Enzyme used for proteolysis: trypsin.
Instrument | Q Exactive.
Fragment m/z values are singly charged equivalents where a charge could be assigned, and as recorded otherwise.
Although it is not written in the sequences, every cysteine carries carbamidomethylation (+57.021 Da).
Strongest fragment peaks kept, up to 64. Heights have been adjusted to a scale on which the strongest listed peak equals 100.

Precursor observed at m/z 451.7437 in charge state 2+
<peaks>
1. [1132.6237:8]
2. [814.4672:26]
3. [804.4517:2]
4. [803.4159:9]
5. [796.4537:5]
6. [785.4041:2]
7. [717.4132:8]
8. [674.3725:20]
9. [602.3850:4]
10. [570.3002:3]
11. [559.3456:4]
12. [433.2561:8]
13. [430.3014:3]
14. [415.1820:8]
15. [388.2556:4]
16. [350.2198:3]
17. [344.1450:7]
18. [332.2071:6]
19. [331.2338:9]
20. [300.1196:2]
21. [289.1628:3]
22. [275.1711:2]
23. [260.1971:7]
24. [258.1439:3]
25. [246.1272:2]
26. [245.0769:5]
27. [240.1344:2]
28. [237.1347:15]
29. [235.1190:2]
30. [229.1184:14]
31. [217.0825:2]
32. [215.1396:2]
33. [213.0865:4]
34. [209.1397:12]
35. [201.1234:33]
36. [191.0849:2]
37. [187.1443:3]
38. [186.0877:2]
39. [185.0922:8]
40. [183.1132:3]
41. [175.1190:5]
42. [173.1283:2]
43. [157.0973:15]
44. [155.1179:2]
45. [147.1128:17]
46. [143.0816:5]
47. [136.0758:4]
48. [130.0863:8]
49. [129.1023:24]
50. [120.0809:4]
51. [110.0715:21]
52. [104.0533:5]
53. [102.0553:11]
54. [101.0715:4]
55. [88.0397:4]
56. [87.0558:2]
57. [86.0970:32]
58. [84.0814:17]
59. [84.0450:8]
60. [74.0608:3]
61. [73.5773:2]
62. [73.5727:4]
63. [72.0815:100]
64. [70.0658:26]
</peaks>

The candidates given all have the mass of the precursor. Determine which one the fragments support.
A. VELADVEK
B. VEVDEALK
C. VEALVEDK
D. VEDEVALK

It is D, VEDEVALK. The number of matched b and y ions is 4 for A, 6 for B, 4 for C and 9 for D.

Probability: 99%
Annotated peaks:
  72.0815 V immonium
  84.0450 E-H2O immonium
  84.0814 K-NH3 immonium
  86.0970 L/I immonium
  88.0397 D immonium
  102.0553 E immonium
  129.1023 y1-H2O
  130.0863 y1-NH3
  147.1128 y1
  201.1234 a2
  217.0825 ED-CO internal
  229.1184 b2
  245.0769 ED internal
  260.1971 y2
  331.2338 y3
  344.1450 b3
  415.1820 DEVA internal
  430.3014 y4
  559.3456 y5
  674.3725 y6
  785.4041 y7-H2O
  803.4159 y7